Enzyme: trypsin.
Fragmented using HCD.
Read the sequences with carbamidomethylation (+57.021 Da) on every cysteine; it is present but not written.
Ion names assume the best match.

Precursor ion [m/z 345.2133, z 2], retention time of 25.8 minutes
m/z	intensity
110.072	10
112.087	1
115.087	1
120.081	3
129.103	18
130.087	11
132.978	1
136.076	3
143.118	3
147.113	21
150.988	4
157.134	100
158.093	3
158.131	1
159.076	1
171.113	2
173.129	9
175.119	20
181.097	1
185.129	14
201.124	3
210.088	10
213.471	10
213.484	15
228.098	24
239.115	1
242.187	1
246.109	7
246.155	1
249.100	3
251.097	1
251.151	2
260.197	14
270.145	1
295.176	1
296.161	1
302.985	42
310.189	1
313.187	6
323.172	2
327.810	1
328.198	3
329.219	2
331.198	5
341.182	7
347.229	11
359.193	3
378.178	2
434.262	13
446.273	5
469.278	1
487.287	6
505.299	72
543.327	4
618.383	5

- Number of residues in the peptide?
  Residue count: 7.

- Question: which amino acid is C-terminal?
  The residue is lysine (K).

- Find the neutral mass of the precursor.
  The value is 688.412 Da, the product of (m/z − 1.00728) and 2.

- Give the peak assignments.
  * 147.11 = y1 +K
* 260.20 = y2 +L
* 347.23 = y3 +S
* 434.26 = y4 +S
* 505.30 = y5 +A
* 618.38 = y6 +I
* 185.13 = b2 +AI
* 129.10 = y1-H2O
* 130.09 = y1-NH3
* 242.19 = y2-H2O
* 329.22 = y3-H2O
* 487.29 = y5-H2O
* 157.13 = a2
* 159.08 = internal AS
* 173.13 = internal SL-CO
* 201.12 = internal SL
* 228.10 = internal ASS-H2O
* 246.11 = internal ASS
* 359.19 = internal IASS

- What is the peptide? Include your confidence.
  AIASSLK
How sure: confident, 99%

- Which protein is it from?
  ATP synthase peripheral stalk subunit d, mitochondrial (ATP5PD, O75947, Homo sapiens), residues 26 to 32.

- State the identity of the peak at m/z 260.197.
  Ion: y2. m/z: 260.197. Corresponds to the last 2 residues (LK), charge 1+.